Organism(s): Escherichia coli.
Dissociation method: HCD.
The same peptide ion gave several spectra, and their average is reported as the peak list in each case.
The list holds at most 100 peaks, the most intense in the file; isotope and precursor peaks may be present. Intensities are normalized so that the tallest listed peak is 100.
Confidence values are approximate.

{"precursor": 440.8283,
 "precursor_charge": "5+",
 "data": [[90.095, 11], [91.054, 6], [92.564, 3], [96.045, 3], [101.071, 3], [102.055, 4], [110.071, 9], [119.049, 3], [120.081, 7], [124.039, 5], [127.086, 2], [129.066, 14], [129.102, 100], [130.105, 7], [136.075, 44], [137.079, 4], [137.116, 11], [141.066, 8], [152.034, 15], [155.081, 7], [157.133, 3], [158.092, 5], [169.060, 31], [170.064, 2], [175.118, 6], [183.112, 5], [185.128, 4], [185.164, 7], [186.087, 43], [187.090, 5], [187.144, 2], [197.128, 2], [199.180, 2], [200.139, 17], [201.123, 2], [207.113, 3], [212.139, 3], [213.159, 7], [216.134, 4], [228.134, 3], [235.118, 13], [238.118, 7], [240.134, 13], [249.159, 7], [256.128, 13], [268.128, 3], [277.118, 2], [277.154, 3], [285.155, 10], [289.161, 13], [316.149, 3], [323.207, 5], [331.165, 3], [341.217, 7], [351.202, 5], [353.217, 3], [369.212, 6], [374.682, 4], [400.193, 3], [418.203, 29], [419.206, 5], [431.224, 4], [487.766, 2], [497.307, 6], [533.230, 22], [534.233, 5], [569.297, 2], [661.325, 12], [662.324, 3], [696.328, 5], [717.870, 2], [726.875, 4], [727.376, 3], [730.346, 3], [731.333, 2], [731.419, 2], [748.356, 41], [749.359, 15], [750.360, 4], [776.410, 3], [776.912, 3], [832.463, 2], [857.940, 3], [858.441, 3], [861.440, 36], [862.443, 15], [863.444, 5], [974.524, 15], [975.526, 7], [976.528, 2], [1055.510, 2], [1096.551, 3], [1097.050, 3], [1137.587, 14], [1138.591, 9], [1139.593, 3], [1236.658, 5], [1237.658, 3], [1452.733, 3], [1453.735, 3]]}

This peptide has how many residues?
19 amino acid residues.

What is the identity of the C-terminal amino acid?
Arginine, i.e. R.

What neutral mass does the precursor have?
In daltons, 2199.105, from (m/z − 1.00728) × 5.

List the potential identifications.
PHTK(+8)FESEVYILSKDEGGR - 0.99

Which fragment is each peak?
  136.075 imm(Y)
  748.356 y7
  861.440 y8
  418.203 y4
  533.230 y5
  862.443 y8 iso1
  749.359 y7 iso1
  974.524 y9
  1137.587 y10
  235.118 b2
  289.161 y3
  661.325 y6
  110.071 imm(H)
  1138.591 y10 iso1
  120.081 imm(F)
  975.526 y9 iso1
  175.118 y1
  534.233 y5 iso1
  1236.658 y11
  419.206 y4 iso1
  863.444 y8 iso2
  750.360 y7 iso2
  431.224 y8²⁺
  137.079 imm(Y) iso1
  102.055 imm(E)
  726.875 b12²⁺
  374.682 y7²⁺
  1139.593 y10 iso2
  730.346 y7-H2O
  662.324 y6 iso1
  727.376 b12²⁺ iso1
  331.165 y6²⁺
  400.193 y4-H2O
  1237.658 y11 iso1
  316.149 int(SEV)
  569.297 y10²⁺
  717.870 b12-H2O²⁺
  976.528 y9 iso2
  487.766 y9²⁺